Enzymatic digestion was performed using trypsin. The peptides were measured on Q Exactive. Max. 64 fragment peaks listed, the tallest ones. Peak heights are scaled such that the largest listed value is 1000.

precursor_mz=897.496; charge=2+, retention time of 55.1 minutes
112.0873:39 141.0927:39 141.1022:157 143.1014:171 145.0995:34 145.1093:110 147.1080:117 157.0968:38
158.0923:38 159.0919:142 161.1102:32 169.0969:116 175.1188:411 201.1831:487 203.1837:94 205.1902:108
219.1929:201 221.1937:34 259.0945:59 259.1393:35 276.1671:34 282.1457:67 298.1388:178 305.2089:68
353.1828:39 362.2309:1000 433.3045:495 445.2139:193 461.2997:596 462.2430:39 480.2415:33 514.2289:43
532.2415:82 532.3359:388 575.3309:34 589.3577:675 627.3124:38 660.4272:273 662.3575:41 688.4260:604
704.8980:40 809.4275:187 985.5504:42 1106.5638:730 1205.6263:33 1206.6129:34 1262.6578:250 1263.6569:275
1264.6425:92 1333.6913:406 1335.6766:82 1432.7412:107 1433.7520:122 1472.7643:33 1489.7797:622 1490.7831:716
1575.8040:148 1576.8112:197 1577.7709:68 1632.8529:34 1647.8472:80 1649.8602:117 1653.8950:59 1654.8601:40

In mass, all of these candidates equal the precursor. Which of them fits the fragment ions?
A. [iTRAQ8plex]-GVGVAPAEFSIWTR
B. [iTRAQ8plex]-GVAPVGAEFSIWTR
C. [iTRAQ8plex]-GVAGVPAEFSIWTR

C, which is [iTRAQ8plex]-GVAGVPAEFSIWTR.

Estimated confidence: 99%
Peak labels: 175.1188 -> y1 | 276.1671 -> y2 | 462.2430 -> y3 | 575.3309 -> y4 | 662.3575 -> y5 | 809.4275 -> y6 | 1106.5638 -> y9 | 1205.6263 -> y10 | 1262.6578 -> y11 | 1333.6913 -> y12 | 1432.7412 -> y13 | 362.2309 -> b1 | 461.2997 -> b2 | 532.3359 -> b3 | 589.3577 -> b4 | 688.4260 -> b5 | 985.5504 -> b8 | 158.0923 -> y1-NH3 | 259.1393 -> y2-NH3 | 445.2139 -> y3-NH3 | 433.3045 -> a2 | 660.4272 -> a5 | 141.1022 -> PA-CO internal | 157.0968 -> GV internal | 169.0969 -> PA internal | 298.1388 -> PAE internal | 532.2415 -> PAEFS internal | 112.0873 -> imm(R-NH3) | 159.0919 -> imm(W) | 305.2089 -> cleaved tag | 1263.6569 -> y11 M+1 | 1433.7520 -> y13 M+1